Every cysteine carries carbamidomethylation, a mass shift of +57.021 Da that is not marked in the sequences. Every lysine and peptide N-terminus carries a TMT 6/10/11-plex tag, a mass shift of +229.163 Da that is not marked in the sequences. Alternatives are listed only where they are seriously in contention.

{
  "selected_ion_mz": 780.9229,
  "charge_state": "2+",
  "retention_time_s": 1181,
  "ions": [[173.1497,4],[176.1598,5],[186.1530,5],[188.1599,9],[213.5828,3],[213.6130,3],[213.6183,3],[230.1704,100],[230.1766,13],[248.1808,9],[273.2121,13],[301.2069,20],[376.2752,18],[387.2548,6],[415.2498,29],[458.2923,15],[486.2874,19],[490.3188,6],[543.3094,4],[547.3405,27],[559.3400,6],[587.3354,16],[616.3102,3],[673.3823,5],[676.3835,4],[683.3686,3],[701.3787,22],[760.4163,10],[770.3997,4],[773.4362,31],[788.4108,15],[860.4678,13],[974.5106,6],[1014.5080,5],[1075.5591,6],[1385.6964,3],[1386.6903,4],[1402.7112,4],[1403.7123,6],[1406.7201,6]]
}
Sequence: ANATNSPEGNK
Posterior probability: 99%
Elemental formula: C59[13C]8H111N17[15N]2O23
Theoretical neutral mass: 1559.8309 Da
Error: +0.2 ppm
Backbone bonds with an ion: 10 of 10
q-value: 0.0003
Residues whose order the peaks leave open: none
Assigned peaks: 376.28 (y1 +K); 490.32 (y2 +N); 547.34 (y3 +G); 676.38 (y4 +E); 773.44 (y5 +P); 860.47 (y6 +S); 974.51 (y7 +N); 1075.56 (y8 +T); 301.21 (b1 +A); 415.25 (b2 +N); 486.29 (b3 +A); 587.34 (b4 +T); 701.38 (b5 +N); 788.41 (b6 +S); 1014.51 (b8 +PE); 683.37 (b5-H2O); 770.40 (b6-H2O); 273.21 (a1); 387.25 (a2); 458.29 (a3); 559.34 (a4); 673.38 (a5); 760.42 (a6); 230.17 (tag ion)

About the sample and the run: Taxon: Mus musculus. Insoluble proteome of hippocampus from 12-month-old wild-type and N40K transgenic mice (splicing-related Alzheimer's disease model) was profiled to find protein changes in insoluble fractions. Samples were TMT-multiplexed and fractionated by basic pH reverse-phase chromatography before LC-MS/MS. Proteins were subjected to digestion with trypsin. Recorded with HCD fragmentation (instrument: Q Exactive HF).